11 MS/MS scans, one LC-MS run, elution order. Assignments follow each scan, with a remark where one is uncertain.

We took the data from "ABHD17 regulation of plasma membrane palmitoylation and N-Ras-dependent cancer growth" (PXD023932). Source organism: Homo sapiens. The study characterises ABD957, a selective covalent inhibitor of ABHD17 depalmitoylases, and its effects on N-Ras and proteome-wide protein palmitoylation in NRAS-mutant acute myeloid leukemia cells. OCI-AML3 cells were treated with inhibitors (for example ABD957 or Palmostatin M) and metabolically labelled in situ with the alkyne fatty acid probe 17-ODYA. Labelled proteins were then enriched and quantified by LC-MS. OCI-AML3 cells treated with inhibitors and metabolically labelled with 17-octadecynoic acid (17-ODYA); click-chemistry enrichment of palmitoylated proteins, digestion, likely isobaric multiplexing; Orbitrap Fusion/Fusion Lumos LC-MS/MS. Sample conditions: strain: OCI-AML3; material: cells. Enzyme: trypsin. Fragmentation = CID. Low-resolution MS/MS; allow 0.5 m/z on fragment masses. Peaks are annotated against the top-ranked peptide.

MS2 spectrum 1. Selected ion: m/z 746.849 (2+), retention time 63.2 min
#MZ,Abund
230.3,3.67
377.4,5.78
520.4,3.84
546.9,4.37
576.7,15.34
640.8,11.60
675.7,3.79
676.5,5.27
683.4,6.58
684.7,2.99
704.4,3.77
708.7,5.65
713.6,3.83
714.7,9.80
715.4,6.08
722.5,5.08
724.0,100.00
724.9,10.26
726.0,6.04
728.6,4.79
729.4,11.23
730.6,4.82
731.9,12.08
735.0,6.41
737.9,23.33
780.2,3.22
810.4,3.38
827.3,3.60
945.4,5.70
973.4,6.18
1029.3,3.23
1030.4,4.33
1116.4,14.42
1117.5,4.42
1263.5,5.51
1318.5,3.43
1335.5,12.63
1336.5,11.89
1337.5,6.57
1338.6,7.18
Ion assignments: 377.4: b1, 520.4: y6, 683.4: y7, 722.5: y8-18, 737.9: precursor-18^2, 827.3: y9, 945.4: a7, 973.4: b7, 1029.3: y11, 1030.4: b8, 1116.4: y12, 1117.5: y12 M+1, 1318.5: b12
Interpretation: (tmt)-FSSS(fo)SGYGGGSSR
Confidence: weak
Other possibilities: (tmt)-FSS(fo)SSGYGGGSSR (very weak); (tmt)-FS(fo)SSSGYGGGSSR (very weak); (tmt)-FSSSS(fo)GYGGGSSR (very weak)
Neutral mass: 1491.683 Da

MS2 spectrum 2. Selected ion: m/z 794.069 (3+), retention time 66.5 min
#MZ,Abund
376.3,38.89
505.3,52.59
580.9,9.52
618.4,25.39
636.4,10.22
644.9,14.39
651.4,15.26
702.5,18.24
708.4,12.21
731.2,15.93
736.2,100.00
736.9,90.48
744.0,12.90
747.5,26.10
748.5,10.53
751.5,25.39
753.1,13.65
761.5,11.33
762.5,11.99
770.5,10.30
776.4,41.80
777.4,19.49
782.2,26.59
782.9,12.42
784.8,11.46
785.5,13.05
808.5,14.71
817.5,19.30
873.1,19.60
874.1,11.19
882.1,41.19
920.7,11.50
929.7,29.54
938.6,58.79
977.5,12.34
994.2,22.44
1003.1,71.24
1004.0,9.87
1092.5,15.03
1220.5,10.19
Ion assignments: 376.3: y1, 505.3: y2, 580.9: b9^2, 618.4: y3, 644.9: b10^2, 702.5: b11^2, 744.0: b12-18^2, 747.5: y4, 748.5: y4 M+1, 753.1: b12^2, 808.5: b13-18^2, 817.5: b13^2, 873.1: b14-18^2, 882.1: b14^2, 929.7: b15-18^2, 938.6: b15^2, 977.5: y6, 994.2: b16-18^2, 1003.1: b16^2, 1092.5: y7, 1220.5: y8
Interpretation: (tmt)-KQGEDNSTAQDTEELEK(tmt)
Confidence: moderate
Other possibilities: K(tmt)QGEDNSTAQDTEELEK(tmt) (very weak)
Neutral mass: 2379.185 Da

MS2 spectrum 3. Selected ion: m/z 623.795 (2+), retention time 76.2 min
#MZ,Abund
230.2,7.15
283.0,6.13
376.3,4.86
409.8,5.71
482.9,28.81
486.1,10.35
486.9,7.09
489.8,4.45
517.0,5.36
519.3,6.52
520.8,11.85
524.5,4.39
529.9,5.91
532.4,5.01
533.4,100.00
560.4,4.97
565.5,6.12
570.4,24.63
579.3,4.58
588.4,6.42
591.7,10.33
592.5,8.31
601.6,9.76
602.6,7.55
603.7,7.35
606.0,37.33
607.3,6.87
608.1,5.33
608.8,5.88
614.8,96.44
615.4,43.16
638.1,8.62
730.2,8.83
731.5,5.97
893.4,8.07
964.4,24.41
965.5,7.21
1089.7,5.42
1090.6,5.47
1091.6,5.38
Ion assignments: 283.0: y2, 517.0: y4, 601.6: b5, 614.8: precursor-18^2, 730.2: b6, 893.4: b7, 964.4: b8, 965.5: b8 M+1
Interpretation: (tmt)-ADGGAEYATY
Confidence: moderate
Neutral mass: 1245.575 Da

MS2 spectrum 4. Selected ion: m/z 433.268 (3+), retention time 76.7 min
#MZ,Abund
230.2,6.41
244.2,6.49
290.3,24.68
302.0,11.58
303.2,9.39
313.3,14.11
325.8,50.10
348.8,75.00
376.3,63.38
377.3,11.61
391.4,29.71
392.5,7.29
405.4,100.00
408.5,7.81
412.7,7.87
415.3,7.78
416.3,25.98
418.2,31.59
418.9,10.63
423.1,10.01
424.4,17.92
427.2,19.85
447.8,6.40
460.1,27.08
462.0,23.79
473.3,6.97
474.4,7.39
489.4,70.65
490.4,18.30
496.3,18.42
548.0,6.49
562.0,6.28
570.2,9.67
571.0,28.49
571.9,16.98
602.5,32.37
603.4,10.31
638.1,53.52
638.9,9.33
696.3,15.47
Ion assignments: 313.3: b3^2, 348.8: b4^2, 376.3: y1, 377.3: y1 M+1, 405.4: b5^2, 489.4: y2, 490.4: y2 M+1, 496.3: b2, 602.5: y3, 603.4: y3 M+1, 696.3: b4
Interpretation: (tmt)-EHT(fo)ALLK(tmt)
Confidence: strong
Cleavages seen: 5 of 6
Neutral mass: 1296.782 Da
Order not fixed by the main ion series: E1-H2

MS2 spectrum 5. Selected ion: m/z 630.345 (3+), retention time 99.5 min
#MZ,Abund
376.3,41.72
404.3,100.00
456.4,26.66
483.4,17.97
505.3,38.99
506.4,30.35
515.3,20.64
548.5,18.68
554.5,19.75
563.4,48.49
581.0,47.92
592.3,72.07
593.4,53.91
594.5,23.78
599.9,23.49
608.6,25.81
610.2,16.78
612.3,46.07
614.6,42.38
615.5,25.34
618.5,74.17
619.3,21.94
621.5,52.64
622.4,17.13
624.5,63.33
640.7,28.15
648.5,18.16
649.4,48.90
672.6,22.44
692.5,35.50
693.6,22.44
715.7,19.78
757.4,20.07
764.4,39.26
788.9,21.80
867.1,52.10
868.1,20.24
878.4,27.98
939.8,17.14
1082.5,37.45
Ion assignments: 376.3: y1, 404.3: b5^2, 456.4: b2, 505.3: y2, 554.5: b8-18^2, 563.4: b8^2, 592.3: y3, 624.5: precursor-18^3, 692.5: b4, 757.4: b12^2, 764.4: y5, 878.4: y6, 1082.5: y8
Interpretation: (tmt)-ILHVN(deam)GFNGDSEK(tmt)
Confidence: strong
Cleavages seen: 8 of 12
Neutral mass: 1888.013 Da
Order not fixed by the main ion series: I1-L2, H3-V4, G6-F7, G9-D10

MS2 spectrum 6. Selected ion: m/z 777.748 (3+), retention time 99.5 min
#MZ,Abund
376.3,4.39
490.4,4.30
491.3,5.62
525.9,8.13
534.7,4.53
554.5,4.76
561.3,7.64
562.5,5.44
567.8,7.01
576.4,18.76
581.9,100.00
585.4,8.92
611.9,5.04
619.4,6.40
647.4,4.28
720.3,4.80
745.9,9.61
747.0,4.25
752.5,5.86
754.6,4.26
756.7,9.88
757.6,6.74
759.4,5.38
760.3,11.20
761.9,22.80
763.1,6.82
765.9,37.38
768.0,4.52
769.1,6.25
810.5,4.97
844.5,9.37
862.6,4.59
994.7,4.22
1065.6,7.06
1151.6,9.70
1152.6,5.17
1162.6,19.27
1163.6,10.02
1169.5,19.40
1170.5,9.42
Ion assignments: 376.3: y1, 491.3: b7^2, 525.9: b8-18^2, 534.7: b8^2, 576.4: b9-18^2, 581.9: y9^2, 585.4: b9^2, 647.4: y4, 752.5: b13-18^2, 810.5: y5, 844.5: b6, 862.6: b15-18^2, 1065.6: y8, 1151.6: b9-18, 1152.6: b9-18 M+1, 1162.6: y9, 1163.6: y9 M+1, 1169.5: b9, 1170.5: b9 M+1
Interpretation: (tmt)-LSLEGDHSTPPSAYGS(fo)VK(tmt)
Confidence: weak
Other possibilities: (tmt)-LSLEGDHSTPPS(fo)AYGSVK(tmt) (very weak)
Neutral mass: 2330.222 Da

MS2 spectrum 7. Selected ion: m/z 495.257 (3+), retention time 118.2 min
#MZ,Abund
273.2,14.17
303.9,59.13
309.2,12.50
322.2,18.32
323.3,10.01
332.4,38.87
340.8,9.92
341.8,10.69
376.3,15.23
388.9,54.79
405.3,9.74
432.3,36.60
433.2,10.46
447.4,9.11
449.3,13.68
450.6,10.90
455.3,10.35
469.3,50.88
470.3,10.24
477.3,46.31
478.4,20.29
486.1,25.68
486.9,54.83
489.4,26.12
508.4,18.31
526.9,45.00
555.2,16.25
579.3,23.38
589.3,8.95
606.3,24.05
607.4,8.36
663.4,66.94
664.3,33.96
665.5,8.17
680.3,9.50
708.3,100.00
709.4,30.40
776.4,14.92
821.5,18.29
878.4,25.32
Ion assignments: 303.9: y4^2, 322.2: y2, 332.4: y5^2, 388.9: y6^2, 432.3: b2, 433.2: b2 M+1, 469.3: y3, 470.3: y3 M+1, 489.4: precursor-18^3, 508.4: b7^2, 526.9: y8^2, 579.3: b3, 589.3: y4-17, 606.3: y4, 607.4: y4 M+1, 663.4: y5, 664.3: y5 M+1, 680.3: a4, 708.3: b4, 709.4: b4 M+1, 776.4: y6, 821.5: b5, 878.4: b6
Interpretation: (tmt)-SDFEIGHFFR
Confidence: very strong
Cleavages seen: 7 of 9
Neutral mass: 1482.749 Da
Order not fixed by the main ion series: S1-D2, F9-R10

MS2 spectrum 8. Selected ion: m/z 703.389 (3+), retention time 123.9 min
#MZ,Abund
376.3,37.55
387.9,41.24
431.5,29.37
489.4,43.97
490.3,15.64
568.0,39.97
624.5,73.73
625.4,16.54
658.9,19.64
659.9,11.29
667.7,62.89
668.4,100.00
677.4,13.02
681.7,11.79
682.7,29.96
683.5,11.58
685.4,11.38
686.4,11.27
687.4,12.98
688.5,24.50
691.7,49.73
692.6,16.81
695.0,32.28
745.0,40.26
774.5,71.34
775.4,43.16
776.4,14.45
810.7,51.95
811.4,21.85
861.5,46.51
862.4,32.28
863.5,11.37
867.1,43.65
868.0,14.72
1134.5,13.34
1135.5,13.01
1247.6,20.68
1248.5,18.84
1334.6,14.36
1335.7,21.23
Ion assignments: 376.3: y1, 387.9: y5^2, 431.5: y6^2, 489.4: y2, 490.3: y2 M+1, 568.0: b9^2, 624.5: b10^2, 658.9: b11-18^2, 667.7: b11^2, 677.4: y4, 745.0: b13^2, 774.5: y5, 775.4: y5 M+1, 810.7: b14^2, 861.5: y6, 862.4: y6 M+1, 867.1: b15^2, 1134.5: b9, 1247.6: b10, 1248.5: b10 M+1, 1334.6: b11
Interpretation: (tmt)-VT(fo)NGAFTGEISPGMIK(tmt)
Confidence: very weak
Other possibilities: (tmt)-VTNGAFT(fo)GEISPGMIK(tmt) (very weak)
Neutral mass: 2107.145 Da

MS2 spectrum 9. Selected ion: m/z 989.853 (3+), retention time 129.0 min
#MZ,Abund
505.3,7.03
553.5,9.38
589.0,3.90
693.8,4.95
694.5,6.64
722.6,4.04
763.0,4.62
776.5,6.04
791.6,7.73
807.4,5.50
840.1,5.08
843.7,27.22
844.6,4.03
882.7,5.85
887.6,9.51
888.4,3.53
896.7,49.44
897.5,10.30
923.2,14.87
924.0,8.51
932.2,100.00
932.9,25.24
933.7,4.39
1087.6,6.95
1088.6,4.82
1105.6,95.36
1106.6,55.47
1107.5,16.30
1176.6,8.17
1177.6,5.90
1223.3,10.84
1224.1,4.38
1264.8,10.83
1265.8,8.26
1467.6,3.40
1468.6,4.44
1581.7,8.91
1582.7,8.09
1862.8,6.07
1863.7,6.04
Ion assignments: 505.3: y2, 553.5: y8^2, 589.0: y9^2, 693.8: y11^2, 722.6: y12^2, 763.0: b12^2, 776.5: y5, 791.6: b13^2, 807.4: b5, 840.1: b14^2, 887.6: b15-18^2, 896.7: b15^2, 923.2: b16-18^2, 932.2: b16^2, 1105.6: y8, 1106.6: y8 M+1, 1176.6: y9, 1177.6: y9 M+1, 1223.3: b22-18^2 or y22-17^2, 1467.6: b11, 1581.7: b13, 1582.7: b13 M+1, 1862.8: b16, 1863.7: b16 M+1
Interpretation: (tmt)-YLS(fo)SVSSQETQGGPLAPMTGTIEK(tmt)
Confidence: very weak
Other possibilities: (tmt)-YLSS(fo)VSSQETQGGPLAPMTGTIEK(tmt) (very weak)
Neutral mass: 2966.537 Da

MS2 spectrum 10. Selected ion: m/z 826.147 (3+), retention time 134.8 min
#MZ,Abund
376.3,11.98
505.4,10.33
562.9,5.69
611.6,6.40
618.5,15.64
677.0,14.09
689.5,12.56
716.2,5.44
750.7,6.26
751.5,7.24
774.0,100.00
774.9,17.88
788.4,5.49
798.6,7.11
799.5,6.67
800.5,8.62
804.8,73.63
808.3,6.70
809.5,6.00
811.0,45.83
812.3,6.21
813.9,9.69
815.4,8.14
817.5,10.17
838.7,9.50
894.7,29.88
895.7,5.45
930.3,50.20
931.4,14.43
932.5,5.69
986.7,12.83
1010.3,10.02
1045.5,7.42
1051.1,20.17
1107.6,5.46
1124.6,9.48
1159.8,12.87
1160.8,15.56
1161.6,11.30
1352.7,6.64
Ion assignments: 376.3: y1, 505.4: y2, 562.9: b9^2, 611.6: b10^2, 618.5: y3, 677.0: y10^2, 689.5: y4, 751.5: b5-17, 774.0: b13^2, 800.5: y5-17, 817.5: y5, 894.7: b15^2 or y15-18^2, 930.3: b16^2, 986.7: b17^2, 1010.3: y17^2, 1045.5: y7, 1051.1: b18^2, 1107.6: b9-17, 1124.6: b9, 1352.7: y10
Interpretation: (tmt)-VEGRPGAS(fo)LPPLDLQALEK(tmt)
Confidence: moderate
Neutral mass: 2475.419 Da

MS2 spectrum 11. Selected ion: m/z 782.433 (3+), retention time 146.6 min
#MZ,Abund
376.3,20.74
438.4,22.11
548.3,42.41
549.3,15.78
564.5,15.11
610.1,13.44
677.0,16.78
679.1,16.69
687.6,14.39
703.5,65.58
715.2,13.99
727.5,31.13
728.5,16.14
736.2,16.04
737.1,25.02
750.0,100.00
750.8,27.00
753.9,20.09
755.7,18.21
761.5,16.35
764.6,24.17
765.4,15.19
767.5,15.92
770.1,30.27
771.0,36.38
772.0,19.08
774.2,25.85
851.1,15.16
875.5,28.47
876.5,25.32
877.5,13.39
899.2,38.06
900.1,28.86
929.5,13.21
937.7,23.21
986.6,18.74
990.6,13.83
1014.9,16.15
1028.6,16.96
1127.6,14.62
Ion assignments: 376.3: y1, 438.4: b2-18 or y6^2, 548.3: y3, 549.3: y3 M+1, 564.5: b9^2, 610.1: y9^2, 736.2: b12^2, 875.5: y6, 899.2: b15^2, 929.5: b7, 990.6: y7, 1028.6: b8, 1127.6: b9
Interpretation: (tmt)-LITSVADVVNNDPMVGS(fo)K(tmt)
Confidence: weak
Neutral mass: 2344.277 Da